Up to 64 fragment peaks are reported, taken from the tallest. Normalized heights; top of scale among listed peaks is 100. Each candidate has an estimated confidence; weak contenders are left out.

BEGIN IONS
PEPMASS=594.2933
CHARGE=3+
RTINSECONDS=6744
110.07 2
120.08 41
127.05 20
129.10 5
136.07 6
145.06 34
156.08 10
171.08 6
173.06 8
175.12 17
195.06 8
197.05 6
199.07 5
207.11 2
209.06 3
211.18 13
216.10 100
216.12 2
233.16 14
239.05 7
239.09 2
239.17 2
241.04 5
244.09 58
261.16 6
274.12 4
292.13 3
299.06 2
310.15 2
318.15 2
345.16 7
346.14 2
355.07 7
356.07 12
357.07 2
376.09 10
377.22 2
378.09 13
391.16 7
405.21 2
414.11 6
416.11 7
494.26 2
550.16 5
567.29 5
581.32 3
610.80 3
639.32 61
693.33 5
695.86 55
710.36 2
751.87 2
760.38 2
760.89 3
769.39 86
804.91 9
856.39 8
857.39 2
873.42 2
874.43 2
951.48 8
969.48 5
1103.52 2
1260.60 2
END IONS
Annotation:
  216.10 a2
  769.39 y12^2
  639.32 y10^2
  244.09 b2
  695.86 y11^2
  120.08 F immonium
  145.06 a1
  175.12 y1
  233.16 internal-FL-28
  804.91 y13^2
  173.06 b1
  856.39 y6-17
  391.16 b3
  136.07 Y immonium
  261.16 internal-FL
  969.48 y7-17
  693.33 y5-17
  567.29 y8^2
  274.12 internal-GSF-18
  610.80 y9^2
  760.89 y12-17^2
  581.32 y4
  292.13 internal-GSF
  760.38 y12-18^2
  405.21 internal-FLGS
  873.42 y6
  1260.60 y10-17
Match: [+57.0215]-DAFLGSFLYEYSRR
Confidence in the match: more likely than not, 80%
Could also be: D[+57.0215]AFLGSFLYEYSRR - less likely, 10%
Protein match: Albumin (ALB, P02769)
Residues: 347-360
Organism: Bos taurus

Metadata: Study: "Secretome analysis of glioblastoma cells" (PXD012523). Organism(s): Homo sapiens. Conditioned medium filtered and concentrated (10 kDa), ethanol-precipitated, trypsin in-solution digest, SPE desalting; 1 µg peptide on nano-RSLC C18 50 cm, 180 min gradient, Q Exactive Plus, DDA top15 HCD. enzyme=trypsin. Fragmented using HCD.